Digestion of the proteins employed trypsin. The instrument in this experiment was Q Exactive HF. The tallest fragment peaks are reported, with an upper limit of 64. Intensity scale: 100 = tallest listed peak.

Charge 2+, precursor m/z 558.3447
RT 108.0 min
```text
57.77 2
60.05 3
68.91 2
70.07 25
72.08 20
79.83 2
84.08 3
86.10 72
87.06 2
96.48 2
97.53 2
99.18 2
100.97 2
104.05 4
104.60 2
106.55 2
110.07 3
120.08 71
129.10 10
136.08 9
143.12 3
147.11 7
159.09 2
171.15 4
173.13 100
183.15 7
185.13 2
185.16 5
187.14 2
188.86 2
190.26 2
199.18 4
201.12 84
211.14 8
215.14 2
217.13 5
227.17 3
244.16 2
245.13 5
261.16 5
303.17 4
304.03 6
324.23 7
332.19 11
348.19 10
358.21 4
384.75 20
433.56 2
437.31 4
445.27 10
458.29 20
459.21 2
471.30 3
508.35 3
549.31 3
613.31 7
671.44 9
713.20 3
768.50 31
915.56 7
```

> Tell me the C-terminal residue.
It is lysine (K).

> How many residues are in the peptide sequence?
The peptide is 10 residues long.

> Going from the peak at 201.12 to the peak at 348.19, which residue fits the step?
The gap equals 147.07 and corresponds to phenylalanine (F), which has a residue mass of 147.07.

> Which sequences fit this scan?
SIFPLLIANK
Confidence in the match: 0.99
Runners-up: none

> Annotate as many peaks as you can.
a1	60.05
P immonium	70.07
K-NH3 immonium	84.08
L/I immonium	86.10
N immonium	87.06
F immonium	120.08
y1-H2O	129.10
y1	147.11
a2	173.13
internal PL-CO	183.15
internal IA	185.13
internal LL-CO	199.18
b2	201.12
internal PL	211.14
internal FP-CO	217.13
internal LL	227.17
internal FP	245.13
y2	261.16
internal PLL	324.23
y3	332.19
b3	348.19
internal IFP	358.21
y7(2+)	384.75
internal PLLI	437.31
y4	445.27
y8(2+)	458.29
internal IFPL	471.30
internal PLLIA	508.35
y6	671.44
y7	768.50
y8	915.56

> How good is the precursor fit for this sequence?
Theoretical m/z 558.3448; mass error -0.2 ppm.

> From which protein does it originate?
NAD(P)-binding domain-containing protein (CNAG_06912, J9VIX8), residues 95 to 104.

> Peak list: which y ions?
y1, y2, y3, y4, y6, y7 and y8.